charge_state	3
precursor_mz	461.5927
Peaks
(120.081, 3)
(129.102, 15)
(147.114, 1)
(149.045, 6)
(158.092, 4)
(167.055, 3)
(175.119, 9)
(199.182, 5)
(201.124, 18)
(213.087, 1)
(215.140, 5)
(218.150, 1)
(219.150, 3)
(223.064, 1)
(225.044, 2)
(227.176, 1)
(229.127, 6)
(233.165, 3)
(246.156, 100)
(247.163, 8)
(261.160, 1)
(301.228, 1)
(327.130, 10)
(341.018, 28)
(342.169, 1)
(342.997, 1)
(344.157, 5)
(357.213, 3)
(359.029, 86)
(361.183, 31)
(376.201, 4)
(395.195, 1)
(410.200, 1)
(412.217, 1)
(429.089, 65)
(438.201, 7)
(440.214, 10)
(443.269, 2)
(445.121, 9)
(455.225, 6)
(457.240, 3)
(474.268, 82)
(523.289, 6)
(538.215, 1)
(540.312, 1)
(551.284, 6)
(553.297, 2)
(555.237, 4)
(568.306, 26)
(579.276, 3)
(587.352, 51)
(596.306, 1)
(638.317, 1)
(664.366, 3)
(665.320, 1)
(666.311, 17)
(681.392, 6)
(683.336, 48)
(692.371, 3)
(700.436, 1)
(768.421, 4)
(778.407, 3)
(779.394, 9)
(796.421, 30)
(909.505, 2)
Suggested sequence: DIKPDNLLLDAR
Match confidence: high, 99%
Close rivals: none
PTMs: none; Elemental formula: C60H103N17O20; Share of listed intensity explained: 60%; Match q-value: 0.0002; Precursor neutral mass: 1381.756 Da
Fragment matches:
mz,ion
158.092,y1-17
175.119,y1
199.182,internal-LL-28
201.124,a2
213.087,internal-PD
227.176,internal-LL
229.127,y2-17
246.156,y2
327.130,internal-PDN
342.169,b6^2+
344.157,y3-17
357.213,b3
361.183,y3
440.214,internal-PDNL
455.225,internal-KPDN
457.240,y4-17
474.268,y4
551.284,b5-18
553.297,internal-PDNLL
587.352,y5
665.320,b6-18
666.311,b6-17
683.336,b6
700.436,y6
768.421,a7
778.407,b7-18
779.394,b7-17
796.421,b7
909.505,b8

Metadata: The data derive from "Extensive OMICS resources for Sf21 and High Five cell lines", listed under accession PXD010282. Organisms in this study: Spodoptera frugiperda and Trichoplusia ni. The protease used was trypsin. Where isotope peaks gave a fragment's charge, it was converted to its singly charged m/z.